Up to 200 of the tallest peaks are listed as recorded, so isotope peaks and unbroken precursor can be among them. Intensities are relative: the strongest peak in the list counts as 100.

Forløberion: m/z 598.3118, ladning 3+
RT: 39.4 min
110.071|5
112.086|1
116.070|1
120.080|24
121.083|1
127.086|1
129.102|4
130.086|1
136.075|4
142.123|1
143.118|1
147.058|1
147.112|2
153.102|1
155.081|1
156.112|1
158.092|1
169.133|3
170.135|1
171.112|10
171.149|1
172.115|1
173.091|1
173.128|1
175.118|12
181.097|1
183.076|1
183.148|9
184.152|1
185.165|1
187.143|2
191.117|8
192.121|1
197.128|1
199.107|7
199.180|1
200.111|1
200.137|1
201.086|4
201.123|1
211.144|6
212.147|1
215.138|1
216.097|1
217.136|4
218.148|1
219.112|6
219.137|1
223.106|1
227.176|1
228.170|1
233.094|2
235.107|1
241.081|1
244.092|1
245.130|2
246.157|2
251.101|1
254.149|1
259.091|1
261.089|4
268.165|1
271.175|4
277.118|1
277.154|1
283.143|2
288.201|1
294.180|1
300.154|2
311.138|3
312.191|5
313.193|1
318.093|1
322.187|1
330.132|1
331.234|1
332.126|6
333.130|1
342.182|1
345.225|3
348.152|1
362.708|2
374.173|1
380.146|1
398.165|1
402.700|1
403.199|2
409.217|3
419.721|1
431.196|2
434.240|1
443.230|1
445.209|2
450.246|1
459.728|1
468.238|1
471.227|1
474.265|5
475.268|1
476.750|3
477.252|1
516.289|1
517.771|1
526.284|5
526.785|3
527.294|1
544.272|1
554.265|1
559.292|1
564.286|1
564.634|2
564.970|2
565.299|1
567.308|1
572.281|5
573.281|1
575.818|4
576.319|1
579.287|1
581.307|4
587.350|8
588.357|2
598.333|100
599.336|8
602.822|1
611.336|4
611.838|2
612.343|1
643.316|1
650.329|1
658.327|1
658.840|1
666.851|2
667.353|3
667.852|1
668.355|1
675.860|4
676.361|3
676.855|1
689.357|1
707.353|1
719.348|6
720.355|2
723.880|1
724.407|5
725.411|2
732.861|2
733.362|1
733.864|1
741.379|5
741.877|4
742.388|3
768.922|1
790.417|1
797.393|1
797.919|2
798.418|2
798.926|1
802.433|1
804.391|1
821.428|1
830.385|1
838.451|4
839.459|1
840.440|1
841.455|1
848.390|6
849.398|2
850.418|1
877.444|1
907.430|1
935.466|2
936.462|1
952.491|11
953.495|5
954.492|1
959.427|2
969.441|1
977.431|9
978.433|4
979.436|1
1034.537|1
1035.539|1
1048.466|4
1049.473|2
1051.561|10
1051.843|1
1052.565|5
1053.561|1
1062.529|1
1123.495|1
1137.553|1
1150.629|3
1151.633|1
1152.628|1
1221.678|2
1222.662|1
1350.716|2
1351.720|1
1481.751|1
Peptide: TPLMEAVVNNHLEVAR
How sure: fairly confident
Mods: none; Elemental formula: C77H129N23O24S; Calculated mass: 1791.9302 Da; Precursor error: -9.2 ppm; Matched intensity: 46%; Cleavages seen: 15 of 15; Source protein: Histone-lysine N-methyltransferase EHMT2 (EHMT2, Q96KQ7); Taxon: Homo sapiens; Neutral mass: 1791.914 Da
Peak labels: 175.118 (y1 +R), 246.157 (y2 +A), 345.225 (y3 +V), 474.265 (y4 +E), 587.350 (y5 +L), 294.180 (y5^2+), 724.407 (y6 +H), 362.708 (y6^2+), 838.451 (y7 +N), 952.491 (y8 +N), 476.750 (y8^2+), 1051.561 (y9 +V), 526.284 (y9^2+), 1150.629 (y10 +V), 575.818 (y10^2+), 611.336 (y11^2+ +A), 1350.716 (y12 +E), 675.860 (y12^2+), 1481.751 (y13 +M), 741.379 (y13^2+), 797.919 (y14^2+ +L), 564.634 (y15^3+ +P), 199.107 (b2 +TP), 312.191 (b3 +L), 443.230 (b4 +M), 643.316 (b6 +EA), 158.092 (y1-17), 821.428 (y7-17), 935.466 (y8-17), 468.238 (y8-17^2+), 1034.537 (y9-17), 517.771 (y9-17^2+), 567.308 (y10-17^2+), 602.822 (y11-17^2+), 666.851 (y12-18^2+), 732.861 (y13-17^2+), 181.097 (b2-18), 554.265 (b5-18), 171.112 (a2), 173.091 (int(EA-28)), 183.076 (int(EA-18)), 183.148 (int(PL-28)), 201.086 (int(EA)), 211.144 (int(PL)), 217.136 (int(LM-28)), 233.094 (int(ME-28)), 245.130 (int(LM)), 261.089 (int(ME)), 300.154 (int(EAV)), 332.126 (int(MEA)), 342.182 (int(PLM)), 374.173 (int(LME)), 431.196 (int(MEAV)), 445.209 (int(LMEA)), 471.227 (int(PLME)), 110.071 (imm H), 112.086 (imm R-17), 172.115 (a2 isotope), 184.152 (int(PL-28) isotope), 200.111 (b2 isotope), 212.147 (int(PL) isotope), 313.193 (b3 isotope), 333.130 (int(MEA) isotope), 475.268 (y4 isotope), 477.252 (y8^2+ isotope), 526.785 (y9^2+ isotope), 564.970 (y15^3+ isotope), 565.299 (y15^3+ 2nd isotope), 576.319 (y10^2+ isotope), 588.357 (y5 isotope), 611.838 (y11^2+ isotope), 612.343 (y11^2+ 2nd isotope), 667.353 (y12-18^2+ isotope), 667.852 (y12-18^2+ 2nd isotope), 668.355 (y12-18^2+ 3rd isotope), 676.361 (y12^2+ isotope), 725.411 (y6 isotope), 733.362 (y13-17^2+ isotope), 733.864 (y13-17^2+ 2nd isotope), 741.877 (y13^2+ isotope), 798.418 (y14^2+ isotope), 798.926 (y14^2+ 2nd isotope), 839.459 (y7 isotope), 936.462 (y8-17 isotope), 953.495 (y8 isotope), 954.492 (y8 2nd isotope), 1035.539 (y9-17 isotope), 1052.565 (y9 isotope), 1053.561 (y9 2nd isotope), 1151.633 (y10 isotope), 1152.628 (y10 2nd isotope), 1351.720 (y12 isotope)
Probably mixed in: FAEEFYSFR (2+, m/z 598.27): 219.112 (b2), 322.187 (y2), 348.152 (b3), 409.217 (y3), 572.281 (y4), 719.348 (y5), 848.390 (y6), 977.431 (y7), 1048.466 (y8)

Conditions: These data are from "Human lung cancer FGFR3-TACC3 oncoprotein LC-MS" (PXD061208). The biological material was derived from Homo sapiens. Sample details: strain: A549; material: cell lysate immunoprecipitate; genotype: FGFR3 overexpression; extract: anti-FLAG immunoprecipitation. Digested with trypsin. Run on Orbitrap Exploris 480, fragmented with HCD.